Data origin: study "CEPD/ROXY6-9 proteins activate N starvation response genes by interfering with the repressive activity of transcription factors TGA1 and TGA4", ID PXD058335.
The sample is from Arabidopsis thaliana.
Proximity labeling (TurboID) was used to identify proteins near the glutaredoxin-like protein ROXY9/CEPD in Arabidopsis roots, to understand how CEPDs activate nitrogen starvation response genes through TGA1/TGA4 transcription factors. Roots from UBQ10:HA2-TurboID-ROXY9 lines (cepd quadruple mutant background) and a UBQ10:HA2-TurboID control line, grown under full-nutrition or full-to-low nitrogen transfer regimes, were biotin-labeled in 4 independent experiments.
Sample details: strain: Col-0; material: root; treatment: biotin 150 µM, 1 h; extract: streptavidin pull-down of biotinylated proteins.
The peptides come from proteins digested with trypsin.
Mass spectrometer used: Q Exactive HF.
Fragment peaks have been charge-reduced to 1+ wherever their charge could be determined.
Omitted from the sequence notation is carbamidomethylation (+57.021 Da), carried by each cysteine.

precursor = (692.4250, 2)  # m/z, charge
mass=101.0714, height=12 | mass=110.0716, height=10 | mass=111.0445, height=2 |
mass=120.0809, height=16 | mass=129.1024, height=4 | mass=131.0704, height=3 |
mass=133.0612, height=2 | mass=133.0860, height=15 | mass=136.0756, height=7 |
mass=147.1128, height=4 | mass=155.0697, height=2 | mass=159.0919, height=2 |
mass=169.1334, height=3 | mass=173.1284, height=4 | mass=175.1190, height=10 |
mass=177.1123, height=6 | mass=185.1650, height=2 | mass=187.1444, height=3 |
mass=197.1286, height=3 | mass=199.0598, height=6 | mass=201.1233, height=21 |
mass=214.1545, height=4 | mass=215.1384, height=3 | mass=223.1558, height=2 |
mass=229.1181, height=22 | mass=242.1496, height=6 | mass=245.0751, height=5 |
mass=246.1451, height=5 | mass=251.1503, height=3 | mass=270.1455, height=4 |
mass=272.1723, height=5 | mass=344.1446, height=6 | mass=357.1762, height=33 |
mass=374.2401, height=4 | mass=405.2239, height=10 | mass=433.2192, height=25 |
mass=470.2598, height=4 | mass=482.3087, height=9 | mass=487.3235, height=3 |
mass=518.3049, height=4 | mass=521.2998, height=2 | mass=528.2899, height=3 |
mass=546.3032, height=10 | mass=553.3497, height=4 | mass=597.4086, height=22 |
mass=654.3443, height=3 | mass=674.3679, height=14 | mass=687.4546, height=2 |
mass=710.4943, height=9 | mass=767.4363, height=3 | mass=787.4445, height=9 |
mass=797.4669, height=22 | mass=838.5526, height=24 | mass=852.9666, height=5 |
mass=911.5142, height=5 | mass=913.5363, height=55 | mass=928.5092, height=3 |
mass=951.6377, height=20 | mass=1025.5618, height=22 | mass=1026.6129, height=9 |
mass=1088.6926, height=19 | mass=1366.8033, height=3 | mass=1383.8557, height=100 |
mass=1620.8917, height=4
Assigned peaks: 175.1190 -> y(1) | 597.4086 -> y(5) | 710.4943 -> y(6) | 838.5526 -> y(7) | 951.6377 -> y(8) | 1088.6926 -> y(9) | 433.2192 -> b(4) | 546.3032 -> b(5) | 674.3679 -> b(6) | 787.4445 -> b(7) | 528.2899 -> b(5)-H2O | 405.2239 -> a(4) | 518.3049 -> a(5) | 1383.8557 -> prec | 101.0714 -> imm Q | 110.0716 -> imm H
Peptide call: (pyro)-QAIHLQIPILVR
Certainty: confident, 99%
Chemical formula: C65H110N18O15
Theoretical neutral mass: 1382.8398 Da
Share of listed intensity explained: 45%
Backbone bonds with an ion: 6 of 11
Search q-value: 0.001
Residues the ladder does not order: Q1-I3, P8-V11